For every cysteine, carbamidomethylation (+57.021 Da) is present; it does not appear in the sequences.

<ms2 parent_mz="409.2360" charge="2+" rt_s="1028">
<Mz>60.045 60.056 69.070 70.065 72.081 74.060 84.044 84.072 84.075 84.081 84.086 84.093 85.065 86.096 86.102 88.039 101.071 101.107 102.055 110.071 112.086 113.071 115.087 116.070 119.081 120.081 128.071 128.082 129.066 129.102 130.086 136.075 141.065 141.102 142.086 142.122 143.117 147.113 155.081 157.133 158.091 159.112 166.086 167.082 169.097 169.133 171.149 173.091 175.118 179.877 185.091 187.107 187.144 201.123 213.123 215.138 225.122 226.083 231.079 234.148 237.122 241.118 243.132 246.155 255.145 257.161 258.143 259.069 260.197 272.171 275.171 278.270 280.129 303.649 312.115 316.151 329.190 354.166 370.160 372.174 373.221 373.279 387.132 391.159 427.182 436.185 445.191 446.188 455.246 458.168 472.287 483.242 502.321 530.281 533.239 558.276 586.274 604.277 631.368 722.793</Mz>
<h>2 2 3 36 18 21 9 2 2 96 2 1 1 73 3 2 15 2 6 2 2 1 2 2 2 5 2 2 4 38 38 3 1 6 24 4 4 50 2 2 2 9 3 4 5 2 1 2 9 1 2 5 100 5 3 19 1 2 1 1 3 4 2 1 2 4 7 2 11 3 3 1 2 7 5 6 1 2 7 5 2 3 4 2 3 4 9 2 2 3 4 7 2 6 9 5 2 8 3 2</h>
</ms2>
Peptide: SIDELLK (prob. 0.30); alternatively SIDEIIK (prob. 0.30); alternatively SLDEIIK (prob. 0.30)
These differ only by I and L, which have the same mass.
Observed mass: 816.457 Da
Assignments (top candidate):
m/z 60.045: a1
m/z 84.044: imm. E-18
m/z 84.081: imm. K-17
m/z 86.096: imm. L/I
m/z 88.039: imm. D
m/z 101.107: imm. K
m/z 102.055: imm. E
m/z 129.102: y1-18
m/z 130.086: y1-17
m/z 147.113: y1
m/z 201.123: b2
m/z 260.197: y2
m/z 316.151: b3
m/z 373.279: y3
m/z 427.182: b4-18
m/z 445.191: b4
m/z 502.321: y4
m/z 530.281: a5
m/z 558.276: b5

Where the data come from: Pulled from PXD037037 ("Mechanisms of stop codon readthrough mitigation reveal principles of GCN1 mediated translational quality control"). Species in the dataset: Caenorhabditis elegans and Homo sapiens. The peptides come from proteins digested with trypsin. Run on Q Exactive HF, fragmented with HCD.